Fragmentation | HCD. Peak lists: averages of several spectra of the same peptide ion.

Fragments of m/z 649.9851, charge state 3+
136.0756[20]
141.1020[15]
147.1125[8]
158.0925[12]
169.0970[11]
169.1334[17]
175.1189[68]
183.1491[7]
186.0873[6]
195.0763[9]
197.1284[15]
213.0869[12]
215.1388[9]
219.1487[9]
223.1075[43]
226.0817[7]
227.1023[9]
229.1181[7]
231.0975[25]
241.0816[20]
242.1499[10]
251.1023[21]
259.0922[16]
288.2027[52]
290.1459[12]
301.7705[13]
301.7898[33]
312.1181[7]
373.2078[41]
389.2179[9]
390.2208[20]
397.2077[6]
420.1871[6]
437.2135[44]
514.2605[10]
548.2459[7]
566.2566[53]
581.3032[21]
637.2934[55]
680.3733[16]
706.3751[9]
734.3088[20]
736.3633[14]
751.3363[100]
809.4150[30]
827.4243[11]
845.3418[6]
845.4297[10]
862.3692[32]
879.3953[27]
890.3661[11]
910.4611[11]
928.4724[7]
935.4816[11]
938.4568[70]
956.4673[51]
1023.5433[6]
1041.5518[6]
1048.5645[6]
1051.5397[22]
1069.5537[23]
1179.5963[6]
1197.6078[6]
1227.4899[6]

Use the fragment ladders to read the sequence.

The precursor's neutral mass is 1946.933 Da, given m/z 649.9851 and charge 3+.

Reading the y ions from the C-terminus, with water plus a proton (19.018) as the start:
y1 175.1189: +156.1011 = R
y2 290.1459: +115.0270 = D
y3 437.2135: +147.0676 = F
y4 566.2566: +129.0431 = E
y5 637.2934: +71.0368 = A
y6 751.3363: +114.0429 = N
y7 879.3953: +128.0590 = Q
What is left from the last y ion to MH+: 1068.55 = an unassigned stretch

b ladder, read from the N-terminal end, beginning with a proton (1.007):
b2 259.0922: +258.0849 = possibly E + E
b 827.4243: +568.3321 = an unassigned stretch
b 956.4673: +129.0430 = E
b 1069.5537: +113.0864 = L/I
b 1197.6078: +128.0541 = Q

Putting the steps together: {258.0849}{568.3321}ELQNAEFDR. This is not a full sequence. Each L may be isoleucine.

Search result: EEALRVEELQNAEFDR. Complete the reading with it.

The gap of 258.0849 is EE, calculated 258.085.
The gap of 568.3321 is ALRVE, calculated 568.333.
Peptide mass: 1946.933 Da (calculated).

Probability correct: 99%
What each peak is:
y1-NH3	158.0925
y1	175.1189
int(NA)	186.0873
int(VE)	229.1181
a2	231.0975
b2-H2O	241.0816
int(LQ)	242.1499
b2	259.0922
y2	290.1459
b3-H2O	312.1181
y3-NH3	420.1871
y3	437.2135
int(RVEE)	514.2605
y4-H2O	548.2459
y4	566.2566
b5-H2O	581.3032
y5	637.2934
b6-H2O	680.3733
y6-NH3	734.3088
y6	751.3363
b7-H2O	809.4150
b7	827.4243
y14²⁺	845.4297
y7-NH3	862.3692
y7	879.3953
a8	928.4724
b8-H2O	938.4568
b8	956.4673
a9	1041.5518
b9-H2O	1051.5397
b9	1069.5537
b10-H2O	1179.5963
b10	1197.6078